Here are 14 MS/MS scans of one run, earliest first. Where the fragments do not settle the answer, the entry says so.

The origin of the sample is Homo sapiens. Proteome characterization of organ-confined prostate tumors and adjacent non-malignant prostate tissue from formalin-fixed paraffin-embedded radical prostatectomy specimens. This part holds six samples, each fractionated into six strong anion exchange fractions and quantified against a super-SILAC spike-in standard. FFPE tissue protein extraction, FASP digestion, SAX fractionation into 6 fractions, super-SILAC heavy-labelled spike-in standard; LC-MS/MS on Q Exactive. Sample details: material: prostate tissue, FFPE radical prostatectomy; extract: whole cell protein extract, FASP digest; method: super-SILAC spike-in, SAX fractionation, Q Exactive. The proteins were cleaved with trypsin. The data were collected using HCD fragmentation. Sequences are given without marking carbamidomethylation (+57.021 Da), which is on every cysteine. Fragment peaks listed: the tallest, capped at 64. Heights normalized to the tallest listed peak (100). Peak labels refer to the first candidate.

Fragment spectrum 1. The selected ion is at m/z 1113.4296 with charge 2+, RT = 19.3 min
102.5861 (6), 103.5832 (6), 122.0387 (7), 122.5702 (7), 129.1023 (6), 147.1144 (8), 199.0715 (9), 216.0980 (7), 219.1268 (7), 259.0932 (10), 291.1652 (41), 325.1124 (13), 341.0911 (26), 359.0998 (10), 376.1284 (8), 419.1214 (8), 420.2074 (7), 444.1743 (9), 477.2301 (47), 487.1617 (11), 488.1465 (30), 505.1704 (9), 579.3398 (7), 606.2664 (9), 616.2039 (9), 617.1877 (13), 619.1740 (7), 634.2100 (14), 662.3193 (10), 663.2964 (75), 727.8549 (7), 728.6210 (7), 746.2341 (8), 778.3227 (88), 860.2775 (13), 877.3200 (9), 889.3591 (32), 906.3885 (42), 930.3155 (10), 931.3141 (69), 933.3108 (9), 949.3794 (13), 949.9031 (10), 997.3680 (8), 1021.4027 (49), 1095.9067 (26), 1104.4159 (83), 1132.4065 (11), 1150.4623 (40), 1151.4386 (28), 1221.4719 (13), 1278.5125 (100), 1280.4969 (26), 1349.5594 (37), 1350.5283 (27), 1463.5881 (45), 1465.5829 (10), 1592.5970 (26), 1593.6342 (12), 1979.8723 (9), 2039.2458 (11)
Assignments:
y1 +K 147.1144
y3 +GS 291.1652
y4 +E 420.2074
y5 +G 477.2301
y6 +E 606.2664
y7 +G 663.2964
y8 +D 778.3227
y9 +Q 906.3885
y10 +D 1021.4027
y11 +E 1150.4623
y12 +A 1221.4719
y13 +G 1278.5125
y14 +A 1349.5594
y15 +N 1463.5881
b2 +QS 216.0980
b3 +C 376.1284
b4 +E 505.1704
b5 +E 634.2100
y1-18 129.1023
y9-17 889.3591
y19-17^2+ 997.3680
b2-17 199.0715
b3-17 359.0998
b4-18 487.1617
b4-17 488.1465
b5-18 616.2039
b5-17 617.1877
b6-17 746.2341
b7-17 860.2775
b8-18 930.3155
b8-17 931.3141
prec-18^2+ 1104.4159
int EE 259.0932
int CEE 419.1214
int EENA 444.1743
What it could be:
1. QSCEEENAGAEDQDGEGEGSK (99%)

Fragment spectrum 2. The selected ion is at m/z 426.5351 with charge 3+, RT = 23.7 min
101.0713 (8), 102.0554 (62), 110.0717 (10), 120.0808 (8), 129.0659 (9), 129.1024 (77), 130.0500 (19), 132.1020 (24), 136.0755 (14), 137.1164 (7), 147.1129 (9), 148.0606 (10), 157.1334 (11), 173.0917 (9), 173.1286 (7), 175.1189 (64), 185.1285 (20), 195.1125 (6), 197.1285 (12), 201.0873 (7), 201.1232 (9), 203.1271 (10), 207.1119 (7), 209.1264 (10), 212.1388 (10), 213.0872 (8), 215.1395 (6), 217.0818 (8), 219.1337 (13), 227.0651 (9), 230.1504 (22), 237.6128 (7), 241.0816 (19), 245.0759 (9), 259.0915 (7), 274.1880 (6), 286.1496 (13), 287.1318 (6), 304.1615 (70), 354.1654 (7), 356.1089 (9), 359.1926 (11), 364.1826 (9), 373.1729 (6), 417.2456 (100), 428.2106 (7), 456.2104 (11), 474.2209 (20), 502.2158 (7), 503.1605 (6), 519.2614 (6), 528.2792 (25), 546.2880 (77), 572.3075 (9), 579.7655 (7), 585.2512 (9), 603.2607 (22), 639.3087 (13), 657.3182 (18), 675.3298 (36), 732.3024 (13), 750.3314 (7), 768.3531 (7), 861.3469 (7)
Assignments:
y1 +R 175.1189
y2 +E 304.1615
y3 +L 417.2456
y3^2+ 209.1264
y4 +E 546.2880
y5 +E 675.3298
b2 +TK 230.1504
b3 +E 359.1926
b4 +N[Deamidated] 474.2209
b4^2+ 237.6128
b5 +E 603.2607
b6 +E 732.3024
b7 +E 861.3469
y2-18 286.1496
y2-17 287.1318
y4-18 528.2792
y5-18 657.3182
y9-18^2+ 579.7655
b2-18 212.1388
b4-18 456.2104
b5-18 585.2512
int EN[Deamidated]-28 217.0818
int EN[Deamidated]-18 227.0651
int EE-18 241.0816
int EN[Deamidated] 245.0759
int EE 259.0915
int KEN[Deamidated] 373.1729
int KEN[Deamidated]E 502.2158
int EN[Deamidated]EE 503.1605
imm E 102.0554
What it could be:
1. TKEN[Deamidated]EEELER (98%)

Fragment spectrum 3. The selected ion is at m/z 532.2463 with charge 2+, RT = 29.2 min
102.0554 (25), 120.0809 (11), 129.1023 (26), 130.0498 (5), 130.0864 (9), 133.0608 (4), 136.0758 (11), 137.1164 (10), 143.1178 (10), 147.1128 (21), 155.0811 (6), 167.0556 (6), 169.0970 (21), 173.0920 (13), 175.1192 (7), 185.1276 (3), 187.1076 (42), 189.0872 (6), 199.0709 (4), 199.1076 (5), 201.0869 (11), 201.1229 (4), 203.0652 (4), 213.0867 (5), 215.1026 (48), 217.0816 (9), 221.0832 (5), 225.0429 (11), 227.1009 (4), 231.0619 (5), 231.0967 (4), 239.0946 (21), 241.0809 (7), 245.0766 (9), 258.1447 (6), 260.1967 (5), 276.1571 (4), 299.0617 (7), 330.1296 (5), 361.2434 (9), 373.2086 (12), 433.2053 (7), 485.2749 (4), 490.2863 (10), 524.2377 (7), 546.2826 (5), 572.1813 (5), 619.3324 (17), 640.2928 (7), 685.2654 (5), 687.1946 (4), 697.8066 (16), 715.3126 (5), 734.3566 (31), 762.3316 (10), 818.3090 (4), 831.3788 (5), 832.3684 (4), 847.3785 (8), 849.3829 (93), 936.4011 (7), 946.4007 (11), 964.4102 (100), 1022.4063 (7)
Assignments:
y1 +K 147.1128
y2 +I 260.1967
y3 +T 361.2434
y4 +E 490.2863
y5 +E 619.3324
y6 +N[Deamidated] 734.3566
y7 +D 849.3829
y8 +D 964.4102
b2 +VD 215.1026
b3 +D 330.1296
y1-18 129.1023
y1-17 130.0864
y7-18 831.3788
y8-18 946.4007
a2 187.1076
int DD-28 203.0652
int ET-18 213.0867
int N[Deamidated]E-28 217.0816
int DD 231.0619
int ET 231.0967
int N[Deamidated]E 245.0766
imm E 102.0554
What it could be:
1. VDDN[Deamidated]EETIK (99%)

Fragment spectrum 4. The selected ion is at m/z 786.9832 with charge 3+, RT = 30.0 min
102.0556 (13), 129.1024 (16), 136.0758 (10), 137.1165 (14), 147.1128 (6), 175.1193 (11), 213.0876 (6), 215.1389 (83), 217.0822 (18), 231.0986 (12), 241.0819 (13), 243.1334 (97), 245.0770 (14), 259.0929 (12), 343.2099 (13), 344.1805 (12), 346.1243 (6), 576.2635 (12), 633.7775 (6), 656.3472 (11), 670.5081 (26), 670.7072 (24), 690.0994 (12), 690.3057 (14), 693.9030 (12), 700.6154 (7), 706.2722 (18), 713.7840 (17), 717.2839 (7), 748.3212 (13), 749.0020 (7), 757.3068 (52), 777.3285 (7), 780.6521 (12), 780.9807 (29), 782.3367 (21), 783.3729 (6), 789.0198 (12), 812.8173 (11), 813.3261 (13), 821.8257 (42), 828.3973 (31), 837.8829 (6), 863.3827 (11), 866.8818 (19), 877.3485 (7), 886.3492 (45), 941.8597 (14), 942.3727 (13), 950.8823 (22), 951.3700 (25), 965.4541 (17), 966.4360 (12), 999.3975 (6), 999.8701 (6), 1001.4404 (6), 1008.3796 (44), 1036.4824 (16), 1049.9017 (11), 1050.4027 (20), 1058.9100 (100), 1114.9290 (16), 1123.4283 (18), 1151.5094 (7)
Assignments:
y1 +R 175.1193
y3 +PA 343.2099
y6 +ANQ 656.3472
y8 +GD 828.3973
y9 +H 965.4541
y10 +A 1036.4824
y11 +N[Deamidated] 1151.5094
y11^2+ 576.2635
y12^2+ +D 633.7775
y13^2+ +C 713.7840
y14^2+ +S 757.3068
y15^2+ +E 821.8257
y16^2+ +E 886.3492
y17^2+ +E 950.8823
y18^2+ +D 1008.3796
y19^2+ +T 1058.9100
y19^3+ 706.2722
y20^2+ +E 1123.4283
b2 +IE 243.1334
b3 +T 344.1805
b6 +DEE 717.2839
y15-18^2+ 812.8173
y15-17^2+ 813.3261
y16-18^2+ 877.3485
y17-18^2+ 941.8597
y17-17^2+ 942.3727
y19-18^2+ 1049.9017
y19-17^2+ 1050.4027
y20-17^2+ 1114.9290
b18-18^2+ 999.8701
a2 215.1389
prec-18^3+ 780.9807
int ET-18 213.0876
int TD 217.0822
int ET 231.0986
int EE-18 241.0819
int DE 245.0770
int EE 259.0929
int ETD 346.1243
imm E 102.0556
What it could be:
1. IETDEEESCDN[Deamidated]AHGDANQPAR (99%)

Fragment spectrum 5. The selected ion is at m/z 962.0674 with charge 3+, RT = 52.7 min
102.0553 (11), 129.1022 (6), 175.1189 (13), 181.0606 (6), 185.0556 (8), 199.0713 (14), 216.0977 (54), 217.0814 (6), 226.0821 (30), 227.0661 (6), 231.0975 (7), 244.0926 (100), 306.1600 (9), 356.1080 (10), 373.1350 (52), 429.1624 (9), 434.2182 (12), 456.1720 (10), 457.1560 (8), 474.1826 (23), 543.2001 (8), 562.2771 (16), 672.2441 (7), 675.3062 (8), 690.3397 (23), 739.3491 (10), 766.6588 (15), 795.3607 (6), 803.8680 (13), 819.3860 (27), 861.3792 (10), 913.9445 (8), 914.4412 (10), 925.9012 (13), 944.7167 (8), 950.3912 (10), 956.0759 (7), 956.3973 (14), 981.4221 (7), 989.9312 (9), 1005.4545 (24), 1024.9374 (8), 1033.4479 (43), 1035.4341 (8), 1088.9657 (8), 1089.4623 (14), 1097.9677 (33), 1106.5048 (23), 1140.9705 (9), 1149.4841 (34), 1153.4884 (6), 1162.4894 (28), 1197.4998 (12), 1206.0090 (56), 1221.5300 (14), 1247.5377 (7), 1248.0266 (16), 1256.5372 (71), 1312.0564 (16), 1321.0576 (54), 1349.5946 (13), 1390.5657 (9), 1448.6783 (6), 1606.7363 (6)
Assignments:
y1 +R 175.1189
y2 +M 306.1600
y3 +Q 434.2182
y4 +Q 562.2771
y5 +Q 690.3397
y6 +E 819.3860
y7 +W 1005.4545
y8 +T 1106.5048
y9 +D 1221.5300
y10 +Q 1349.5946
y10^2+ 675.3062
y11^2+ +K 739.3491
y12 +E 1606.7363
y12^2+ 803.8680
y13^2+ +D 861.3792
y14^2+ +E 925.9012
y15^2+ +Q 989.9312
y16^2+ +S 1033.4479
y17^2+ +E 1097.9677
y18^2+ +E 1162.4894
y19^2+ +S 1206.0090
y20^2+ +T 1256.5372
y21^2+ +E 1321.0576
b2 +NE 244.0926
b3 +E 373.1350
b4 +T 474.1826
y12-17^2+ 795.3607
y15-17^2+ 981.4221
y16-17^2+ 1024.9374
y17-18^2+ 1088.9657
y18-18^2+ 1153.4884
y19-17^2+ 1197.4998
y20-18^2+ 1247.5377
y20-17^2+ 1248.0266
y21-18^2+ 1312.0564
b2-18 226.0821
b2-17 227.0661
b3-17 356.1080
b4-18 456.1720
b4-17 457.1560
b5-18 543.2001
b6-18 672.2441
a2 216.0977
prec-17^3+ 956.3973
int SE-18 199.0713
int SE 217.0814
int ET 231.0975
imm E 102.0553
y17-18^2+ isotope 1089.4623
What it could be:
1. NEETSEESQEDEKQDTWEQQQMR (99%)

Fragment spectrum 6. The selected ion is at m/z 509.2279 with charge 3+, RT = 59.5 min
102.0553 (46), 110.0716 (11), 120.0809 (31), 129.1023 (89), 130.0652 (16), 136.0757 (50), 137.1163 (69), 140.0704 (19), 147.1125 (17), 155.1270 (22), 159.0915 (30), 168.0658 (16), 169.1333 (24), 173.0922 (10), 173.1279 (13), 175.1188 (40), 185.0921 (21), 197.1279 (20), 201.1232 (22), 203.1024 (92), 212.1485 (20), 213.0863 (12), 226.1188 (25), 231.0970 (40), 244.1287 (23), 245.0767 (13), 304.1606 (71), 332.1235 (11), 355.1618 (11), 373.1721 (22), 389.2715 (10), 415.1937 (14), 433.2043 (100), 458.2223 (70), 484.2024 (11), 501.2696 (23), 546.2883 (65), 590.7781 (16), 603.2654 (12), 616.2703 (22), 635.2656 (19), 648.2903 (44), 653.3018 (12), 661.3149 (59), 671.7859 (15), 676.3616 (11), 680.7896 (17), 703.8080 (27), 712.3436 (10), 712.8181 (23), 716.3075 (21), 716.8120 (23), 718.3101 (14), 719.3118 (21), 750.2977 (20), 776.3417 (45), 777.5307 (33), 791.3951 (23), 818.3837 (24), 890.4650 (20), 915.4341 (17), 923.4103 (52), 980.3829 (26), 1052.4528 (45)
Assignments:
y1 +R 175.1188
y2 +E 304.1606
y3 +E 433.2043
y4 +L 546.2883
y5 +D 661.3149
y6 +D 776.3417
y7 +F 923.4103
y8 +E 1052.4528
y9^2+ +K 590.7781
y10^2+ +D 648.2903
y11^2+ +E 712.8181
b2 +TE 231.0970
b5 +DKE 603.2654
b8 +FDD 980.3829
y3-18 415.1937
y11-18^2+ 703.8080
b2-18 213.0863
a2 203.1024
int DK 244.1287
int ED 245.0767
int EDK-18 355.1618
int EDK 373.1721
imm E 102.0553
imm F 120.0809
What it could be:
1. TEDKEFDDLEER (99%)

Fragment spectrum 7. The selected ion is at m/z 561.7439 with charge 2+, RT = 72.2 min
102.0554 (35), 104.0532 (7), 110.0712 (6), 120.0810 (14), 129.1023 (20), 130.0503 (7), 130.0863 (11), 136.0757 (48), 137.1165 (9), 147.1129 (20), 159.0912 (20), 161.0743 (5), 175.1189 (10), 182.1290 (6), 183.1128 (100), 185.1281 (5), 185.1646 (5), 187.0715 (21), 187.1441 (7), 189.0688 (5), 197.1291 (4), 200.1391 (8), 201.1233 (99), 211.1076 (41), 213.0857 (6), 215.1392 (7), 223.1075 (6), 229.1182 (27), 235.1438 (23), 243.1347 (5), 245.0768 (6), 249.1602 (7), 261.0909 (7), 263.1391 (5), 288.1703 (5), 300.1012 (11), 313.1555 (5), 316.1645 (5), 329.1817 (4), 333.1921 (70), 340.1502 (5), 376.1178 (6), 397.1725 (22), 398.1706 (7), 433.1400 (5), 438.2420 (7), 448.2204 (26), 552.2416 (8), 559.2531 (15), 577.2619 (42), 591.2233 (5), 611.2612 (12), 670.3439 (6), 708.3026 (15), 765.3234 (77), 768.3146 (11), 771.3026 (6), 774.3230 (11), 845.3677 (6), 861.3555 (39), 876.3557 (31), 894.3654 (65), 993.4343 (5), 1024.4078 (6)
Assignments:
y1 +K 147.1129
y2 +W 333.1921
y3 +D 448.2204
y4 +E 577.2619
y5 +M 708.3026
y6 +G 765.3234
y7 +E 894.3654
y8 +V 993.4343
b2 +Q[Deamidated]V 229.1182
y1-18 129.1023
y1-17 130.0863
y2-17 316.1645
y4-18 559.2531
y7-18 876.3557
b2-18 211.1076
b3-18 340.1502
b4-18 397.1725
a1 102.0554
a2 201.1233
int GM-28 161.0743
int EG 187.0715
int GM 189.0688
int ED 245.0768
int ME 261.0909
int MED 376.1178
int GMED 433.1400
imm M 104.0532
imm W 159.0912
What it could be:
1. Q[Deamidated]VEGMEDWK (99%)

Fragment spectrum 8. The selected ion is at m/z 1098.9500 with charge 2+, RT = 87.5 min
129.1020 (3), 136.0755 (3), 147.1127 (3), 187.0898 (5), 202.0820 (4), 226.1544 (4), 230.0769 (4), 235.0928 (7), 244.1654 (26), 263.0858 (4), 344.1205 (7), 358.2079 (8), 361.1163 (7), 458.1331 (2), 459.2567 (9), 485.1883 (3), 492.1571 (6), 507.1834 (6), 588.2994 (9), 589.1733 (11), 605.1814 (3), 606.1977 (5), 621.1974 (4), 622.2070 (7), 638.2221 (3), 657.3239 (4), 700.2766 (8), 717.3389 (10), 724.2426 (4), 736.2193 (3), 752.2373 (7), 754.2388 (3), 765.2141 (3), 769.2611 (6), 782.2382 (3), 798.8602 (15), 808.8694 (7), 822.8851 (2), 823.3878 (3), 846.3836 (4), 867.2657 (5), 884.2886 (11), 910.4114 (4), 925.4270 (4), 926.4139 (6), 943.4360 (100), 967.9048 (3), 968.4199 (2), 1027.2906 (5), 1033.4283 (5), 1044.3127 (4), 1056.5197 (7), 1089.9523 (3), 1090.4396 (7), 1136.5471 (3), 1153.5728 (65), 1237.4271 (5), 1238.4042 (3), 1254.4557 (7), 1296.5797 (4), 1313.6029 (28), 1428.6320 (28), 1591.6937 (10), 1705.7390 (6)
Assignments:
y1 +K 147.1127
y2 +P 244.1654
y3 +N 358.2079
y4 +T 459.2567
y5 +E 588.2994
y6 +E 717.3389
y7 +E 846.3836
y8 +P 943.4360
y9 +L 1056.5197
y10 +P 1153.5728
y11 +C 1313.6029
y12 +D 1428.6320
y13 +Y 1591.6937
y14 +N 1705.7390
y16^2+ +N[Deamidated]N 967.9048
y17^2+ +M 1033.4283
b2 +MM 263.0858
b4 +N[Deamidated]N 492.1571
b5 +N 606.1977
b6 +Y 769.2611
b7 +D 884.2886
b8 +C 1044.3127
b10 +PL 1254.4557
y1-18 129.1020
y2-18 226.1544
y8-18 925.4270
y8-17 926.4139
y10-17 1136.5471
y11-17 1296.5797
b5-17 589.1733
b6-17 752.2373
b7-17 867.2657
b8-17 1027.2906
b10-17 1237.4271
a2 235.0928
prec-18^2+ 1089.9523
prec-17^2+ 1090.4396
int N[Deamidated]N-28 202.0820
int N[Deamidated]N 230.0769
int N[Deamidated]NN 344.1205
int MN[Deamidated]N 361.1163
int PEEE 485.1883
int N[Deamidated]NNY 507.1834
int PEEETN 700.2766
imm Y 136.0755
What it could be:
1. MMN[Deamidated]NNYDCPLPEEETNPK (55%)
2. MMNN[Deamidated]NYDCPLPEEETNPK (40%)
The doubt is over which residue is modified.

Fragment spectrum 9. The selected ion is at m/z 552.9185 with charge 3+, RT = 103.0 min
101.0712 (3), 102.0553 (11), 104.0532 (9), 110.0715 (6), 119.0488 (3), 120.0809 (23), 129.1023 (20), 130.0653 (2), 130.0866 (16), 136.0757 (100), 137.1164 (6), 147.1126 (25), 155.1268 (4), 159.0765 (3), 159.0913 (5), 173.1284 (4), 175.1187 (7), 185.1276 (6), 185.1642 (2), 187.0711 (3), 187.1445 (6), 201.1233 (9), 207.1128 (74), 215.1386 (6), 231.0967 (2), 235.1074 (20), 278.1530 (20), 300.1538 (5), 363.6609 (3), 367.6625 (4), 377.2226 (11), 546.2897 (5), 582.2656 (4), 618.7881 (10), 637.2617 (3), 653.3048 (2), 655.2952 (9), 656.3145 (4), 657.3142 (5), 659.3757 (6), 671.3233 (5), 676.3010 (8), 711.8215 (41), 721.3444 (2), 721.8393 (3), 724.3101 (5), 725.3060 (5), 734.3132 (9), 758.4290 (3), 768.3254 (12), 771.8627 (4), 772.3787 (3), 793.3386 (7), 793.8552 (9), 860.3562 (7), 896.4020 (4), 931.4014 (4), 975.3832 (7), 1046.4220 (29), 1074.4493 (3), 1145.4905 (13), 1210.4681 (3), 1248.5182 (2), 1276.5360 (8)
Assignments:
y1 +K 147.1126
y2 +M 278.1530
y3 +V 377.2226
y9^2+ 618.7881
y10^2+ +D 676.3010
y11^2+ +A 711.8215
b2 +AY 235.1074
y1-18 129.1023
y1-17 130.0866
a2 207.1128
int AD-28 159.0765
int AD 187.0711
int DFYR 582.2656
imm M 104.0532
imm F 120.0809
imm Y 136.0757
What it could be:
1. AYADFYRN[Deamidated]YDVMK (99%)

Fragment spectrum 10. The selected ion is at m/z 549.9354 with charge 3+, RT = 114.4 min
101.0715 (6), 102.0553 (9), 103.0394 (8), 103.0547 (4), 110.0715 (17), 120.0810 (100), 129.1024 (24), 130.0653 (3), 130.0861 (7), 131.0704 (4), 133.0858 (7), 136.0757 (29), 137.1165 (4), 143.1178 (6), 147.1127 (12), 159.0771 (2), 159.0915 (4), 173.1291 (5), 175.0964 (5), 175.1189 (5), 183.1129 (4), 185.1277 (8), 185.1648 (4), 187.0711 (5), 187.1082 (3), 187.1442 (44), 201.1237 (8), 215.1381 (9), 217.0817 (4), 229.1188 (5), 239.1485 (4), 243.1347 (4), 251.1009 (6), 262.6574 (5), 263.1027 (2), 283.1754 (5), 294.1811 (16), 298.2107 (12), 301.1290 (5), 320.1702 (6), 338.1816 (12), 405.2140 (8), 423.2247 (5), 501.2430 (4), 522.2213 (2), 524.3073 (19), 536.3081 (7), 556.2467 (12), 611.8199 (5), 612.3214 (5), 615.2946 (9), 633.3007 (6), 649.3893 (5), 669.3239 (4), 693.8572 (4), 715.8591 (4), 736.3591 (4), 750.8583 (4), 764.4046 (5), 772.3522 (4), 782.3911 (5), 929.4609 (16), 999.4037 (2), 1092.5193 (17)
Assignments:
y1 +K 147.1127
y2 +F 294.1811
y3 +E 423.2247
y4 +I 536.3081
y5 +L 649.3893
y10^2+ 611.8199
y12^2+ +N[Deamidated]Y 750.8583
b2 +FN[Deamidated] 263.1027
b8 999.4037
y1-18 129.1024
y1-17 130.0861
y3-18 405.2140
int N[Deamidated]YKD 522.2213
imm E 102.0553
imm F 120.0810
imm Y 136.0757
y10^2+ isotope 612.3214
What it could be:
1. FN[Deamidated]YKDNTDLIEFK (98%)

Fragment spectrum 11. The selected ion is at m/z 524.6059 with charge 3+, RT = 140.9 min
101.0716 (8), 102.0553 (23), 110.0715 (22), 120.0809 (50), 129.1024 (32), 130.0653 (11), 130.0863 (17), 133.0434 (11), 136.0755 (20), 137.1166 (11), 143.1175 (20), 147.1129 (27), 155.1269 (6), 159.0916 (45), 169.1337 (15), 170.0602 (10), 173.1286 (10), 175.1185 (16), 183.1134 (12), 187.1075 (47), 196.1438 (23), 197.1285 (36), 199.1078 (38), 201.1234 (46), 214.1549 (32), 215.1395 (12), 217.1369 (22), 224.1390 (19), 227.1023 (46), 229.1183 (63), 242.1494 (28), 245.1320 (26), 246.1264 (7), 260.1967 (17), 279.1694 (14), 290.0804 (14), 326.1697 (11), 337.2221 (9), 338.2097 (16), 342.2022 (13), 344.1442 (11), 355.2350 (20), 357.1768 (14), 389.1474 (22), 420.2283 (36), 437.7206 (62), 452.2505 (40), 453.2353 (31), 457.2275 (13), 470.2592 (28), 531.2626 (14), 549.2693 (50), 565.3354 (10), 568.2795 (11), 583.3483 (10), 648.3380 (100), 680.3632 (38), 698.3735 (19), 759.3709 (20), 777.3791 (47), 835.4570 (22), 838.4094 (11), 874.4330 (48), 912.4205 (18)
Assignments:
y1 +K 147.1129
y2 +L 260.1967
y3 +C 420.2283
y4 +E 549.2693
y5 +V 648.3380
y6 +E 777.3791
y7 +P 874.4330
y7^2+ 437.7206
b2 +QL 242.1494
b3 +L 355.2350
b4 +D 470.2592
b5 +L 583.3483
b6 +D 698.3735
y1-18 129.1024
y1-17 130.0863
y4-18 531.2626
y6-18 759.3709
b2-18 224.1390
b3-18 337.2221
b3-17 338.2097
b4-18 452.2505
b4-17 453.2353
b5-18 565.3354
b6-18 680.3632
a1 101.0716
a2 214.1549
int PE-28 199.1078
int LD-28 201.1234
int PE 227.1023
int LD 229.1183
int EC 290.0804
int LDP 326.1697
int LLD 342.2022
int DLD 344.1442
int VEC 389.1474
int LDLD 457.2275
imm E 102.0553
imm C(cam) 133.0434
What it could be:
1. QLLDLDPEVECLK (99%)

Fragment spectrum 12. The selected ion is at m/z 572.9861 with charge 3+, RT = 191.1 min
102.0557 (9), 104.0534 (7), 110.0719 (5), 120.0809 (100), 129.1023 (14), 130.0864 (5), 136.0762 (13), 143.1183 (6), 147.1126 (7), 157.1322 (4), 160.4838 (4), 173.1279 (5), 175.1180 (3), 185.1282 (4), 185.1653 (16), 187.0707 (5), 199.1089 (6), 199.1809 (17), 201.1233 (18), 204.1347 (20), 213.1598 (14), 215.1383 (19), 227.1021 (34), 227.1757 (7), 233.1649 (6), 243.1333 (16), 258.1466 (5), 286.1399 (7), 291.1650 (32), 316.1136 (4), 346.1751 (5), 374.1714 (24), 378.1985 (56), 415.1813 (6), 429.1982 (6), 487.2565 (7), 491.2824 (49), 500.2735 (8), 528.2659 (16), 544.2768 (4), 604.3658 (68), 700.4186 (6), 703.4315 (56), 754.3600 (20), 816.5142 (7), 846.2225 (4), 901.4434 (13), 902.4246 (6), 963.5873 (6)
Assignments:
y1 +K 147.1126
y2 +G 204.1347
y3 +S 291.1650
y4 +S 378.1985
y5 +I 491.2824
y6 +L 604.3658
y7 +V 703.4315
y8 +L 816.5142
y9 +F 963.5873
b2 +IE 243.1333
b4 +EG 429.1982
b5 +V 528.2659
b7 +PQ[Deamidated] 754.3600
y1-18 129.1023
y1-17 130.0864
a2 215.1383
a5 500.2735
int IS-28 173.1279
int LV-28 185.1653
int EG 187.0707
int PQ[Deamidated]-28 199.1089
int LI-28 199.1809
int IS 201.1233
int LV 213.1598
int PQ[Deamidated] 227.1021
int LI 227.1757
int EGV 286.1399
int EEG 316.1136
int PQ[Deamidated]F 374.1714
int EEGV 415.1813
int PQ[Deamidated]FL 487.2565
imm E 102.0557
imm F 120.0809
What it could be:
1. IEEGVPQ[Deamidated]FLVLISSGK (98%)

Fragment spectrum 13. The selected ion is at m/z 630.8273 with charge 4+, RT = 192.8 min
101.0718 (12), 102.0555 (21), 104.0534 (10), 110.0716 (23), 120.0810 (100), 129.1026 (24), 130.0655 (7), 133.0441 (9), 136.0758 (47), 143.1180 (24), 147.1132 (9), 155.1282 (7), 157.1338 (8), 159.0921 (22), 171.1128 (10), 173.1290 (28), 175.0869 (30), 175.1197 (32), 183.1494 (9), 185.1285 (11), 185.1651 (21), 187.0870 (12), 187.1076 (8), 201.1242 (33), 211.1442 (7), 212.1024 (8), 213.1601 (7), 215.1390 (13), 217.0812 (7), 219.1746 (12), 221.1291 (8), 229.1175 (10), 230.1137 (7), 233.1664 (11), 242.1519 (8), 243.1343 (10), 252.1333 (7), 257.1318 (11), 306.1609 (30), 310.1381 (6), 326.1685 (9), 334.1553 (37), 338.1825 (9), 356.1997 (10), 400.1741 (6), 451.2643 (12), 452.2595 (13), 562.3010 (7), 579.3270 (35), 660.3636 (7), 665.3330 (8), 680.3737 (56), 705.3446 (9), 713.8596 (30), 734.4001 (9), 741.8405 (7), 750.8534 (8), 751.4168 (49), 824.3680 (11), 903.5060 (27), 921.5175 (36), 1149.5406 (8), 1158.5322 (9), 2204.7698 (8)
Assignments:
y1 +R 175.1197
y2 +Y 338.1825
y3 +L 451.2643
y4 +Q 579.3270
y5 +T 680.3737
y6 +A 751.4168
y8 +GL 921.5175
b2 +FW 334.1553
b12^2+ 750.8534
y4-17 562.3010
y8-18 903.5060
y8-18^2+ 452.2595
b12-18^2+ 741.8405
a2 306.1609
int GL-28 143.1180
int LA-28 157.1338
int GL 171.1128
int TV-28 173.1290
int LA 185.1285
int VL-28 185.1651
int TV 201.1242
int TQ-18 212.1024
int VL 213.1601
int LE-28 215.1390
int TQ 230.1137
int QL 242.1519
int LE 243.1343
imm Q 101.0718
imm E 102.0555
imm H 110.0716
imm F 120.0810
imm C(cam) 133.0441
imm Y 136.0758
imm W 159.0921
What it could be:
1. FWLADCHQVLETVGLATQLYR (90%)

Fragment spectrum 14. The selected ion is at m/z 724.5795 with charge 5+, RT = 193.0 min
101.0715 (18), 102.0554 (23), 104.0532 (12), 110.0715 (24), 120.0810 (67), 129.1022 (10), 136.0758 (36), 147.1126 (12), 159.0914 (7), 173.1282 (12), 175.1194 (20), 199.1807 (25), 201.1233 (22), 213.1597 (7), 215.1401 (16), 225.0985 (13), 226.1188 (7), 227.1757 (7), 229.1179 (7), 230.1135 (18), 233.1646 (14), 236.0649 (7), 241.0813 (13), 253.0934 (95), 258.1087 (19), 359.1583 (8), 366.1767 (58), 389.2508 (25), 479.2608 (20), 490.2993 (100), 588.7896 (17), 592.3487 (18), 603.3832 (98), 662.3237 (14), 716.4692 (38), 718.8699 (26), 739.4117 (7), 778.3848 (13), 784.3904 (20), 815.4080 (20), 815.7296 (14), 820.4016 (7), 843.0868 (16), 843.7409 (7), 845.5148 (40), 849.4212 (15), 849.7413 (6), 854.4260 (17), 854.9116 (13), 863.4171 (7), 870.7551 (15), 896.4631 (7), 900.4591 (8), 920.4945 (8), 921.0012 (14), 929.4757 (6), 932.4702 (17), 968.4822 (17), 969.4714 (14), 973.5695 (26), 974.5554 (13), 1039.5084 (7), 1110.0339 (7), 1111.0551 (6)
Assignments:
y1 +R 175.1194
y3 +TL 389.2508
y4 +T 490.2993
y5 +L 603.3832
y6 +L 716.4692
y7 +E 845.5148
y8 +Q 973.5695
b2 +DH 253.0934
b3 +I 366.1767
b4 +L 479.2608
b5 +L 592.3487
b6 +F 739.4117
b8 +ND 968.4822
b9 +A 1039.5084
b10^2+ +H 588.7896
b11^2+ +F 662.3237
b12^2+ +L 718.8699
b13^2+ +M 784.3904
b15^2+ +AS 863.4171
b20^2+ 1110.0339
b22^3+ +PQ 815.4080
b15-18^2+ 854.4260
b15-17^2+ 854.9116
a2 225.0985
int SL-28 173.1282
int IL-28 199.1807
int SL 201.1233
int LT 215.1401
int PQ 226.1188
int IL 227.1757
int QT 230.1135
int QE 258.1087
int TQE 359.1583
imm Q 101.0715
imm E 102.0554
imm M 104.0532
imm H 110.0715
imm F 120.0810
What it could be:
1. DHILLFNDAHFLMASLGAHDPQTTQELLTTLR (99%)